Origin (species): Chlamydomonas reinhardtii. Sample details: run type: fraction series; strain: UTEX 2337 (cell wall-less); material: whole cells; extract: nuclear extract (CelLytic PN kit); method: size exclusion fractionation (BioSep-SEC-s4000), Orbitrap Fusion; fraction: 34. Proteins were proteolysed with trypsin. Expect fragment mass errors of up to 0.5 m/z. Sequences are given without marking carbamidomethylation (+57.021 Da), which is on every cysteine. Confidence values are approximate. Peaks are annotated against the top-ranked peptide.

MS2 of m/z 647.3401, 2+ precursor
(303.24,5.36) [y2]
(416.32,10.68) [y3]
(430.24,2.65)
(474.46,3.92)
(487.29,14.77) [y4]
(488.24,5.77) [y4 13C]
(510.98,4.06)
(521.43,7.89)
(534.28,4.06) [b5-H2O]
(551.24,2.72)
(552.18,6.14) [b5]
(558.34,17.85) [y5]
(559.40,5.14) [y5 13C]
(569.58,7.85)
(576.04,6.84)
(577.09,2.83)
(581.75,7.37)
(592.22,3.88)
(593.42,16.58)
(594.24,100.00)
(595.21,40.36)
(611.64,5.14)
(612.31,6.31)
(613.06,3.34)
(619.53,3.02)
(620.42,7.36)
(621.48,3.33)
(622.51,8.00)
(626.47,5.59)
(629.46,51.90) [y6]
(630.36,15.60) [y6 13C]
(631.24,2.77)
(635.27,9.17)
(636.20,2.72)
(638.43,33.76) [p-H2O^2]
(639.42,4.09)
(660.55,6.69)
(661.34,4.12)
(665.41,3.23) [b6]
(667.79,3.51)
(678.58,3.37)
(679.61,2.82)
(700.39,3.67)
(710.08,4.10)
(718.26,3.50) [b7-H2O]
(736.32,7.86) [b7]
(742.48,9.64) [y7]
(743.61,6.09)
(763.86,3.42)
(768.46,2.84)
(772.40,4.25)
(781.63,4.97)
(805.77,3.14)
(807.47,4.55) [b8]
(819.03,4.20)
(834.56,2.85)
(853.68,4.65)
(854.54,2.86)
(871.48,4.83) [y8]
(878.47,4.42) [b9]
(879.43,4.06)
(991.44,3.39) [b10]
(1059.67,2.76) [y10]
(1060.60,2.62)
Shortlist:
1. FSSTELAAALQR (confidence 99%)
Elemental formula: C56H92N16O19
Mass error: -5.3 ppm
Intensity explained: 39%
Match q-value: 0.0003
Protein match: Ubiquinol-cytochrome c chaperone domain-containing protein (CHLRE_01g052050v5, A8HNJ6)
Species: Chlamydomonas reinhardtii
Precursor neutral mass: 1292.666 Da